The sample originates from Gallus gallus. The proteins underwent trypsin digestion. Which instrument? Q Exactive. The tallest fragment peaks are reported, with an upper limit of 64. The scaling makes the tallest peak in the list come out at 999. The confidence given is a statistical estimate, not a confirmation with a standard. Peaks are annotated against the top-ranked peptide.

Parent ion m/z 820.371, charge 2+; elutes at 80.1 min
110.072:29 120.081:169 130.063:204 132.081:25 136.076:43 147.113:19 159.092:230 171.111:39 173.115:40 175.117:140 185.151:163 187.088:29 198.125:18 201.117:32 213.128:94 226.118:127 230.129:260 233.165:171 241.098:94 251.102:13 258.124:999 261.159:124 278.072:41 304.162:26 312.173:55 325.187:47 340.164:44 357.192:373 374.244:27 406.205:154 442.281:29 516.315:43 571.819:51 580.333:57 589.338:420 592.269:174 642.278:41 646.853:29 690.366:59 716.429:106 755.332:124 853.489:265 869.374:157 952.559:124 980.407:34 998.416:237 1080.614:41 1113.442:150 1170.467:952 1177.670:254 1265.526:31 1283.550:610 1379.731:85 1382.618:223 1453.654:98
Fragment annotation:
175.117 y1+ +R
406.205 y4+ +GSS
592.269 y6+ +GE
755.332 y7+ +Y
869.374 y8+ +N
998.416 y9+ +E
1113.442 y10+ +D
1170.467 y11+ +G
1283.550 y12+ +I
642.278 y12++
1382.618 y13+ +V
1453.654 y14+ +A
258.124 b2+ +WA
357.192 b3+ +V
980.407 y9-H2O+
230.129 a2+
171.111 int(AV)
136.076 Y immonium
159.092 W immonium
Peptide: WAVIGDENYGEGSSR (99%)
Modifications: none
Calculated mass: 1638.7274 Da
Explained intensity: 61%
Backbone bonds with an ion: 11 of 14
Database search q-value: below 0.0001
Protein: Aconitate hydratase, mitochondrial (ACO2, Q8AYI3)
Species: Gallus gallus
Measured neutral mass: 1638.727 Da
Likely co-fragmented peptide: FLSDPQVHTVLVER [z=2] - b2+ 261.159, y2+ 304.162, y4+ 516.315, y6+ 716.429, y7+ 853.489, y8+ 952.559, y9+ 1080.614, y10+ 1177.670, y12+ 1379.731